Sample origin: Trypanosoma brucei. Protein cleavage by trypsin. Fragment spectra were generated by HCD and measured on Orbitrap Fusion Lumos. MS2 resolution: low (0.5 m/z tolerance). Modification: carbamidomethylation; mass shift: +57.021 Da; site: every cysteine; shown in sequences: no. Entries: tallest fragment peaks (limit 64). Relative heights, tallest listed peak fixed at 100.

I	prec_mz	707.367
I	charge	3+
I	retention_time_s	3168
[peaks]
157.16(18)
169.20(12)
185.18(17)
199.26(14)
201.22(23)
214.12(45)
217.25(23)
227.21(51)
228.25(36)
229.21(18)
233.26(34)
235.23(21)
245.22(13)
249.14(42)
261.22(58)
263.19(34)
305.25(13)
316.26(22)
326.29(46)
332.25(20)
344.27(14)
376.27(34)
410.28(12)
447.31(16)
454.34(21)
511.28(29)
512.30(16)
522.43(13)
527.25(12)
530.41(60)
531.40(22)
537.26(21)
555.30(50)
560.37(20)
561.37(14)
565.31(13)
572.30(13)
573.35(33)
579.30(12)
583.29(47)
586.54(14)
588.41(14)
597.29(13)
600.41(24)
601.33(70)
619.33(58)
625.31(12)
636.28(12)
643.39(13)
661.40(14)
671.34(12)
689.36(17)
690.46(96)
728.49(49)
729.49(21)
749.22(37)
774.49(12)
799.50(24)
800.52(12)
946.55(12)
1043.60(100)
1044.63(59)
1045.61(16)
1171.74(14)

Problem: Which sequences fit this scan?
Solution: TM(ox)FDIPEVKPFAPTPQGTK
Conf.: 99%

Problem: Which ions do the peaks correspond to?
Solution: 217.25 (y4(2+)) | 249.14 (b2) | 305.25 (y3) | 316.26 (y6(2+)) | 511.28 (b4) | 522.43 (y10(2+)) | 530.41 (y5) | 531.40 (y5+i) | 586.54 (y11(2+)) | 636.28 (y12(2+)) | 661.40 (b11(2+)) | 728.49 (y7) | 729.49 (y7+i) | 749.22 (y14(2+)) | 799.50 (y8) | 800.52 (y8+i) | 946.55 (y9) | 1043.60 (y10) | 1044.63 (y10+i) | 1171.74 (y11)

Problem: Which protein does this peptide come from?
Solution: RanBP2-type domain-containing protein (Tb10.70.1110, Q38B21), residues 225 to 243.